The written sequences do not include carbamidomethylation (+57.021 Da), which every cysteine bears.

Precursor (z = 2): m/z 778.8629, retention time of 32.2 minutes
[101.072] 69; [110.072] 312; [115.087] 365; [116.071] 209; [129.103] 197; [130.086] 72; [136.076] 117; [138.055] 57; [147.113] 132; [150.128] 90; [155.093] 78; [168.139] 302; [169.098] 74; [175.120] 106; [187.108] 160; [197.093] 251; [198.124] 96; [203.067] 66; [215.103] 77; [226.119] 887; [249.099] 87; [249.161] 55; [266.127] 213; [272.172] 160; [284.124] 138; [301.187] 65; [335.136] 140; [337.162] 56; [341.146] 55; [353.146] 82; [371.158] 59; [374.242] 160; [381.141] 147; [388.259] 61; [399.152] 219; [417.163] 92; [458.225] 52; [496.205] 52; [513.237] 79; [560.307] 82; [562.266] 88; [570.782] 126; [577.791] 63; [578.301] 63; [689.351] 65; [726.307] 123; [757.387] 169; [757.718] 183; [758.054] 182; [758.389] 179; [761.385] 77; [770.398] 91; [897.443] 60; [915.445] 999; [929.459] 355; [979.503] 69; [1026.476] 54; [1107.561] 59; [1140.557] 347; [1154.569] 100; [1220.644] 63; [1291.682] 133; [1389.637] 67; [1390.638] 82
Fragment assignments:
y1: 147.11
y4: 374.24
y6: 560.31
y7: 689.35
y9: 915.45
y9(2+): 458.23
y11: 1140.56
y11(2+): 570.78
b2: 215.10
b4: 417.16
y1-H2O: 129.10
y1-NH3: 130.09
y9-H2O: 897.44
y10-NH3: 1026.48
y11-NH3(2+): 562.27
b2-H2O: 197.09
b3-H2O: 284.12
b4-H2O: 399.15
b5-H2O: 496.21
a1: 116.07
a2: 187.11
internal-DPQ: 341.15
internal-ASDP: 371.16
imm(Q): 101.07
Call: E[Methyl]ASDPQPEEADGGLK, 90%
Precursor mass error: +7.1 ppm
Share of listed intensity explained: 40%
Bond coverage: 7 of 14
Source protein: F-actin-capping protein subunit alpha-1 (CAPZA1, P52907)
Position in protein: 104-118
Observed mass: 1555.711 Da
Order taken from the database: E1-A2, S3-D4, P5-Q6, P7-E8, A10-D11, G12-L14

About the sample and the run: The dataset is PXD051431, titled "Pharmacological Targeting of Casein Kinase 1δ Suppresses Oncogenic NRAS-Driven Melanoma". The sample was prepared from Homo sapiens. Experimental condition: strain: SK-MEL-103; material: cells; treatment: bait: FLAG-S-NRAS Q61R; extract: tandem affinity purification (anti-FLAG then S-protein). Enzymatic digestion was performed using trypsin. For these measurements the instrument was Q Exactive and fragmentation was done by HCD.